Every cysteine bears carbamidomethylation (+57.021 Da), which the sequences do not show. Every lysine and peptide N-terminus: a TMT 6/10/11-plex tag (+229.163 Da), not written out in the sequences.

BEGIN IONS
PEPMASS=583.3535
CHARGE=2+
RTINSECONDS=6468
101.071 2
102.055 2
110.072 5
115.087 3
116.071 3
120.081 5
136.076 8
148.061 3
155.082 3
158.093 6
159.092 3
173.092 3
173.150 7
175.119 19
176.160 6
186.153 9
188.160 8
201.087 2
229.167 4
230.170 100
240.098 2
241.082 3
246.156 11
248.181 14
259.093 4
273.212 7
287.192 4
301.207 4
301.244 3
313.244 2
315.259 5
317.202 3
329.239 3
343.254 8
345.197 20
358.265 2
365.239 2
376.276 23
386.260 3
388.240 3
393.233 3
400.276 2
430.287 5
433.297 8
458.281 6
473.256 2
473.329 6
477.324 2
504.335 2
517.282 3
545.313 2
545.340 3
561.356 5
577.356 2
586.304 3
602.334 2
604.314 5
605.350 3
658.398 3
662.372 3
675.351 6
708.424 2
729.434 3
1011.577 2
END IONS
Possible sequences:
#1 DLFGAGK, probability 99%
Monoisotopic mass: 1164.6909 Da | Precursor error: +1.4 ppm | Explained intensity: 46% | Backbone bonds with an ion: 6 of 6 | Protein: methionine synthase (EHUX00137_LOCUS31863, A0A7S3WRV9) | Protein positions: 792-798 | Protein's organism: Emiliania huxleyi | Specificity: one end was not made by the enzyme | Order taken from the database: none
Explained peaks: intact tag at 230.170, y1 at 376.276, b1 at 345.197, y2 at 433.297, b2 at 458.281, imm F at 120.081, y4 at 561.356, a2 at 430.287, a1 at 317.202, b3 at 605.350, b4 at 662.372, y1-H2O at 358.265, y3 at 504.335, a3 at 577.356, y5 at 708.424

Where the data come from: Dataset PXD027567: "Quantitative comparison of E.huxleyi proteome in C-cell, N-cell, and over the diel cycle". Organism(s): Emiliania huxleyi. Proteins were subjected to digestion with trypsin. The instrument in this experiment was Q Exactive HF; ions were fragmented by HCD.